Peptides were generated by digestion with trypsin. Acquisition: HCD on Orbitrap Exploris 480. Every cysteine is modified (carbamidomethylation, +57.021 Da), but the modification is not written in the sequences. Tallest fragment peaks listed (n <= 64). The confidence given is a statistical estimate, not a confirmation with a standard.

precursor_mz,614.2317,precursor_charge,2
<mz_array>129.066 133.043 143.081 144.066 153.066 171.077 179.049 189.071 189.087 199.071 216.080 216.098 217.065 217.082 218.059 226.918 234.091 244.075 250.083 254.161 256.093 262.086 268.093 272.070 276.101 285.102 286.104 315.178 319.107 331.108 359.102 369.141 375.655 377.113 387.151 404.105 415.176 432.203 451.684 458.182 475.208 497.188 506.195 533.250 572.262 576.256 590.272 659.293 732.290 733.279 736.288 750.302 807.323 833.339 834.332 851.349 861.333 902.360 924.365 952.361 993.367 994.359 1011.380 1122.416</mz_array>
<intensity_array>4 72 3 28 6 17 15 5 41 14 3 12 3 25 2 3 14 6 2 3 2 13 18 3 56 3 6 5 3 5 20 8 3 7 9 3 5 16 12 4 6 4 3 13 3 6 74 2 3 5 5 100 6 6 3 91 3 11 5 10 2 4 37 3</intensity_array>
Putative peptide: DTCTCGTRPC
Probability: 99%
Mass error: +0.8 ppm; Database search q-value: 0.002
Labelled peaks: 179.049 (y1), 276.101 (y2), 432.203 (y3), 533.250 (y4), 590.272 (y5), 750.302 (y6), 375.655 (y6^2), 851.349 (y7), 1011.380 (y8), 506.195 (y8^2), 217.082 (b2), 377.113 (b3), 952.361 (b8), 415.176 (y3-NH3), 572.262 (y5-H2O), 732.290 (y6-H2O), 733.279 (y6-NH3), 833.339 (y7-H2O), 993.367 (y8-H2O), 994.359 (y8-NH3), 497.188 (y8-H2O^2), 199.071 (b2-H2O), 359.102 (b3-H2O), 189.087 (a2), 924.365 (a8), 218.059 (int. CG), 234.091 (int. TC-CO), 244.075 (int. TC-H2O), 254.161 (int. RP), 262.086 (int. TC), 315.178 (int. GTR), 319.107 (int. TCG), 475.208 (int. CGTR), 133.043 (imm(C(cam)))